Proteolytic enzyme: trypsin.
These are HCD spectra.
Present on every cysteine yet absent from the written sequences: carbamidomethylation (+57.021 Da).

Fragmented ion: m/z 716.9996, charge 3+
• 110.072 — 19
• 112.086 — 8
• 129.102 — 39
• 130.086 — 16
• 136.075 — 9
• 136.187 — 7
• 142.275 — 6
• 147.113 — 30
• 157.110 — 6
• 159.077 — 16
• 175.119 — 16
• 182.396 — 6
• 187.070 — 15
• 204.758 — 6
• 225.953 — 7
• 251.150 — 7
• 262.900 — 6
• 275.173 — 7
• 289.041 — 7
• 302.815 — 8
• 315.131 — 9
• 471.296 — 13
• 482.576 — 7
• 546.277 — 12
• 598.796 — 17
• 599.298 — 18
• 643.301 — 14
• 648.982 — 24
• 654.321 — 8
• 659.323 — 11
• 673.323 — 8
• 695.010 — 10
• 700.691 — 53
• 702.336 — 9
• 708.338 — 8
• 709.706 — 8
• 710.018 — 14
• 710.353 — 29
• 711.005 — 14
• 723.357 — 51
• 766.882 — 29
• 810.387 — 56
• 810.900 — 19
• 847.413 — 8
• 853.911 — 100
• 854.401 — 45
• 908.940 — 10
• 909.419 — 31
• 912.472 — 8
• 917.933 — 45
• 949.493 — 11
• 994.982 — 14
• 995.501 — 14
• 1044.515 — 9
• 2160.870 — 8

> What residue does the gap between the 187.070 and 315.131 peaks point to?
It works out to 128.061, which fits glutamine (Q) (residue mass 128.059).

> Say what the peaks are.
112.086 imm. R-NH3, 159.077 a(2), 175.119 y(1), 187.070 b(2), 315.131 b(3), 546.277 y(8)++, 708.338 y(5), 711.005 prec-H2O+++, 723.357 y(12)++, 766.882 y(13)++, 810.387 y(14)++, 847.413 y(6)-NH3, 853.911 y(15)++, 908.940 y(16)-H2O++, 909.419 y(16)-NH3++, 917.933 y(16)++

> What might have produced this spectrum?
- DAQQSSSPAADNLREQFER (prob. 99%)

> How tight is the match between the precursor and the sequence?
The mass error is -2.9 ppm, as the calculated m/z is 717.0017.

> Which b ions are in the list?
b2 and b3.

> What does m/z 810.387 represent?
Peak m/z 810.387 -> y(14)++: the last 14 residues (SSPAADNLREQFER), charge 2+.